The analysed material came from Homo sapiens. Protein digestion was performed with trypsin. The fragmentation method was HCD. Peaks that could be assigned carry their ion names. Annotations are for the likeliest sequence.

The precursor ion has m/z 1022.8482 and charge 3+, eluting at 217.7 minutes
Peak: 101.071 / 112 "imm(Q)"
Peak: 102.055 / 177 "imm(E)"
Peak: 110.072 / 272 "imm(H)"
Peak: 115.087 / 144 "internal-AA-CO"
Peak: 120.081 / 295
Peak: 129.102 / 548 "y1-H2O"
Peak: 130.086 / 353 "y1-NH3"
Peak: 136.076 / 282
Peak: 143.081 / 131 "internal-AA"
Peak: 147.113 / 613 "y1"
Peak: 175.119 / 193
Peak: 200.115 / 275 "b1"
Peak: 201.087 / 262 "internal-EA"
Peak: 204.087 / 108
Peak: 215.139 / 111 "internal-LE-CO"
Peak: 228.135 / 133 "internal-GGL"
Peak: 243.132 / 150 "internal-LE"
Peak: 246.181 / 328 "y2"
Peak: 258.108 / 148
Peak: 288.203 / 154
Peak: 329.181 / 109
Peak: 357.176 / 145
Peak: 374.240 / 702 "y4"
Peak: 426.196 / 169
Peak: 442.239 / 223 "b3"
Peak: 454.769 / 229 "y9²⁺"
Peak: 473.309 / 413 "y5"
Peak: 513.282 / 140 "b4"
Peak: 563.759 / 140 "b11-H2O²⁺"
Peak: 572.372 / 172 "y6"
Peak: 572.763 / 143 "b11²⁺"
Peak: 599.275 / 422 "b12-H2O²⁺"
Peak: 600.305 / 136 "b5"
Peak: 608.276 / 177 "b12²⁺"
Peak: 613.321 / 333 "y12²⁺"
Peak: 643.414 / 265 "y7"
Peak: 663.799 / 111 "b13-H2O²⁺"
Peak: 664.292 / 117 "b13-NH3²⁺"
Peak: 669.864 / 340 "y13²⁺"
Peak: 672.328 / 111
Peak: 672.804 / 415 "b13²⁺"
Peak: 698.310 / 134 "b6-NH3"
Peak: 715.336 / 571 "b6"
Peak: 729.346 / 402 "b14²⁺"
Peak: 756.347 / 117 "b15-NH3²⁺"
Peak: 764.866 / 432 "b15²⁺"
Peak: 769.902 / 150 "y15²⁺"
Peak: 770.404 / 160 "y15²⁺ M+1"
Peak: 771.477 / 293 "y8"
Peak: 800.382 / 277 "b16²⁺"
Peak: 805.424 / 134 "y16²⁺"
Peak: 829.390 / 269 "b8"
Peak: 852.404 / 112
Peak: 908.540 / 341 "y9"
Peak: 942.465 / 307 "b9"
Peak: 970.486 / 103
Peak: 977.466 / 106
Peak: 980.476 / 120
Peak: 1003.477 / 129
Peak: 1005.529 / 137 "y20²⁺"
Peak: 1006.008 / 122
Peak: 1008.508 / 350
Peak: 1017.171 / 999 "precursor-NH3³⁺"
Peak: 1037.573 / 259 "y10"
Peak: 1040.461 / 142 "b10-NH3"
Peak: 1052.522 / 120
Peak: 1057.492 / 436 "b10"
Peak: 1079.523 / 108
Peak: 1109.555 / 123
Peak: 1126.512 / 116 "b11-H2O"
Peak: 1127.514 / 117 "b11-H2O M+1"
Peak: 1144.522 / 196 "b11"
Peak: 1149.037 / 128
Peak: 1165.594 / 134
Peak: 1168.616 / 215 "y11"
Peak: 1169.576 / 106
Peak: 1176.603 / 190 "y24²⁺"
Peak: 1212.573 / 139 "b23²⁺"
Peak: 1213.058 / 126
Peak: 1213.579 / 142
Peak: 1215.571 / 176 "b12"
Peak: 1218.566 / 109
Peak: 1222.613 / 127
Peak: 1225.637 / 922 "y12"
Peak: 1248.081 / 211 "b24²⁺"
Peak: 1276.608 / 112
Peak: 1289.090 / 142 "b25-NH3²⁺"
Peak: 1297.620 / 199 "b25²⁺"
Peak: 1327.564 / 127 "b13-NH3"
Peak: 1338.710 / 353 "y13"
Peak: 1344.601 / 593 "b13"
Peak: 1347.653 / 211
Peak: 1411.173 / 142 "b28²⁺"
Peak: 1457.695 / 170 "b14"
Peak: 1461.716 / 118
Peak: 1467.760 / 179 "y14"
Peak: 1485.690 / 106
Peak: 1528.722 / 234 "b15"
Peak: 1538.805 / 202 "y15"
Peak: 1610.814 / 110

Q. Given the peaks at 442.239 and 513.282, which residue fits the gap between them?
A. The two peaks differ by 71.043; this matches alanine (A), residue mass 71.037.

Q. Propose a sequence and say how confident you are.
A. (+43.01)-RLEASDGGLDSAELAAELGMEHQAVVGAVK - 99%

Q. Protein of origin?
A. Phenylalanine--tRNA ligase alpha subunit (FARSA, Q9Y285), residues 13 to 42.

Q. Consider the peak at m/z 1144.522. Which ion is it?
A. Peak at m/z 1144.522, assigned b11: the first 11 residues (RLEASDGGLDS), charge 1+.

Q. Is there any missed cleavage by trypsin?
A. Missed cleavage count: 1; located after R1.

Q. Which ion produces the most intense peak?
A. The identity of the m/z 1017.171 peak is precursor-NH3³⁺: the whole peptide after loss of ammonia.